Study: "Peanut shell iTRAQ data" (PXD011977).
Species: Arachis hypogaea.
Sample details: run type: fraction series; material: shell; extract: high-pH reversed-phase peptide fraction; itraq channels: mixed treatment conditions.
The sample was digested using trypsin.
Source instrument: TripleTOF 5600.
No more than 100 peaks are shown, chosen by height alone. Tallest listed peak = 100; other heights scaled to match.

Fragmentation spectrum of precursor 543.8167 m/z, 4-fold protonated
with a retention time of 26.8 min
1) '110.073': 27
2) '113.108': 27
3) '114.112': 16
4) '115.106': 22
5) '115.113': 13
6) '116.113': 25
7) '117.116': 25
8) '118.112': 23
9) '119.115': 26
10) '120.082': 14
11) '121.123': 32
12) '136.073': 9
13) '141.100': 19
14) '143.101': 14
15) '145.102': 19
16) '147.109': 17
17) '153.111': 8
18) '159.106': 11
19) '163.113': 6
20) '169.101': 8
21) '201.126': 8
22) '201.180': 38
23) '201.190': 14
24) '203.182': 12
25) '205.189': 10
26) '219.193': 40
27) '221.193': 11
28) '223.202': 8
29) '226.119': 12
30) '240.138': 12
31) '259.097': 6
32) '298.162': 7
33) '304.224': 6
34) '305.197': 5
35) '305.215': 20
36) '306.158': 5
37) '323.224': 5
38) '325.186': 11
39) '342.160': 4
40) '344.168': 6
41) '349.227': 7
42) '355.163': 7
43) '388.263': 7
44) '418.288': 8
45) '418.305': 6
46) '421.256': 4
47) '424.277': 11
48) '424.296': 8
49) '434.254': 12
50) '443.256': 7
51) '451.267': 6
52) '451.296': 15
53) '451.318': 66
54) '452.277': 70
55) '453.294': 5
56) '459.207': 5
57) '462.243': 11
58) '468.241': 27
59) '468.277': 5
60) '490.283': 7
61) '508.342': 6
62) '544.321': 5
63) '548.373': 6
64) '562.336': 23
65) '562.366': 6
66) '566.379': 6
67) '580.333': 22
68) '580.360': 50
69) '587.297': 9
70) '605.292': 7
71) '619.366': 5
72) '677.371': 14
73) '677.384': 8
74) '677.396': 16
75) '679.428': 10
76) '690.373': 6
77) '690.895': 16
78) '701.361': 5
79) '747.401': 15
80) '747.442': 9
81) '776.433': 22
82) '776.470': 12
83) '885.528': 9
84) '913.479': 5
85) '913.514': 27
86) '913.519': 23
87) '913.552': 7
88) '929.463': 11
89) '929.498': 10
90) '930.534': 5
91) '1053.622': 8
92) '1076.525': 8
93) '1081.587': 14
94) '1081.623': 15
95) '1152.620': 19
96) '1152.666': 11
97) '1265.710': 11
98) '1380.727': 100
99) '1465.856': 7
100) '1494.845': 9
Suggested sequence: (itraq8)-FPQVHPAAIDLVEK(itraq8) [99%]
Modified residues: an iTRAQ 8-plex tag on the N-terminus and an iTRAQ 8-plex tag on K14
Intensity explained: 42%
Bond coverage: 11 of 13
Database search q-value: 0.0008
Order not fixed by the main ion series: P2-Q3, P6-A7
Ion assignments: 451.32 is y1 | 580.36 is y2 | 679.43 is y3 | 452.28 is b1 | 677.40 is b3 | 776.47 is b4 | 913.52 is b5 | 1081.62 is b7 | 1152.67 is b8 | 1265.71 is b9 | 690.90 is b10 2+ | 885.53 is a5 | 306.16 is internal HPA | 325.19 is internal PQV | 462.24 is internal PQVH | 468.24 is internal PAAID | 110.07 is imm. H | 305.22 is whole tag | 113.11 is reporter ion | 114.11 is reporter ion | 115.11 is reporter ion | 115.11 is reporter ion | 116.11 is reporter ion | 117.12 is reporter ion | 118.11 is reporter ion | 119.12 is reporter ion | 121.12 is reporter ion